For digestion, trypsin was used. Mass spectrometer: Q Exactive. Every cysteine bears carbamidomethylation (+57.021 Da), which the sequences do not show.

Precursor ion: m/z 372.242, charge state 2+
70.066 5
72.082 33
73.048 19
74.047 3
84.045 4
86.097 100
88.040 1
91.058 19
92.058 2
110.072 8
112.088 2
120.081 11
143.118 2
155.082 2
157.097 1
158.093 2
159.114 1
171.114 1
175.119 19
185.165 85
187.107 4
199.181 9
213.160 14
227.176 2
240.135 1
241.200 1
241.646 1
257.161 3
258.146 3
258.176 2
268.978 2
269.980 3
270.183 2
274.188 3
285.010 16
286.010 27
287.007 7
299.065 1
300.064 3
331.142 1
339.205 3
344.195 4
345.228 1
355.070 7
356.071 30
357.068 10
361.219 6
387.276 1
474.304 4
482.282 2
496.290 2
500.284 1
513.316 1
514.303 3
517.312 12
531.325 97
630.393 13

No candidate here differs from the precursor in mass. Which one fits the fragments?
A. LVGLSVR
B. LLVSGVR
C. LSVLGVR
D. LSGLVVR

Choice A (LVGLSVR).

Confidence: high
Annotation: 72.08 (imm. V) | 86.10 (imm. L/I) | 112.09 (imm. R-NH3) | 143.12 (GL-CO internal) | 157.10 (VG internal) | 158.09 (y1-NH3) | 159.11 (SV-CO internal) | 171.11 (GL internal) | 175.12 (y1) | 185.17 (a2) | 187.11 (SV internal) | 213.16 (b2) | 240.14 (GLS-H2O internal) | 257.16 (y2-NH3) | 258.15 (GLS internal) | 270.18 (b3) | 274.19 (y2) | 344.20 (y3-NH3) | 361.22 (y3) | 474.30 (y4) | 513.32 (y5-H2O) | 514.30 (y5-NH3) | 531.33 (y5) | 630.39 (y6)